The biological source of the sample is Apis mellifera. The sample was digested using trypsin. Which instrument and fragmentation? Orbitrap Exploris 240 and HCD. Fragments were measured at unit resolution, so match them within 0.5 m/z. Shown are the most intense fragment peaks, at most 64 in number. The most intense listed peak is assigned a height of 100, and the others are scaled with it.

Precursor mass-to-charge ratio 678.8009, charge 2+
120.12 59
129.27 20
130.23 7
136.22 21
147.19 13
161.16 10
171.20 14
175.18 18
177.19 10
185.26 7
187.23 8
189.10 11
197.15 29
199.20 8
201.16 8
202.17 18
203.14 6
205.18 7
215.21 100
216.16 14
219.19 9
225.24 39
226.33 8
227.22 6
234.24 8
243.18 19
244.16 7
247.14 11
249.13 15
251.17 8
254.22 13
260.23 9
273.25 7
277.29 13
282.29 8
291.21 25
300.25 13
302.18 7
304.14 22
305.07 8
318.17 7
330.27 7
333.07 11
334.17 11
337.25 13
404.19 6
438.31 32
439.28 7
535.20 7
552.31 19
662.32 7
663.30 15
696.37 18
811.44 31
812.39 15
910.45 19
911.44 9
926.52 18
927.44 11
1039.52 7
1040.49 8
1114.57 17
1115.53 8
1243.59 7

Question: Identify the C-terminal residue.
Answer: It is lysine (K).

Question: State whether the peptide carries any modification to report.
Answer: Modifications to report: none.

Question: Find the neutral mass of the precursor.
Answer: 1355.587 Da, where the mass equals 2 times (m/z − 1.00728).

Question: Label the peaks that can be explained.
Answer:
- 147.19: y1 +K
- 234.24: y2 +S
- 291.21: y3 +G
- 438.31: y4 +F
- 552.31: y5 +N
- 811.44: y7 +MQ
- 926.52: y8 +D
- 1114.57: y10 +GM
- 243.18: b2 +EL
- 300.25: b3 +G
- 273.25: y3-H2O
- 662.32: y6-H2O
- 1039.52: y9-H2O
- 1040.49: y9-NH3
- 225.24: b2-H2O
- 282.29: b3-H2O
- 215.21: a2
- 120.12: imm. F
- 439.28: y4+i
- 812.39: y7+i
- 927.44: y8+i
- 1115.53: y10+i

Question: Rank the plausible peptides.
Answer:
- ELGMDMQNFGSK, 0.99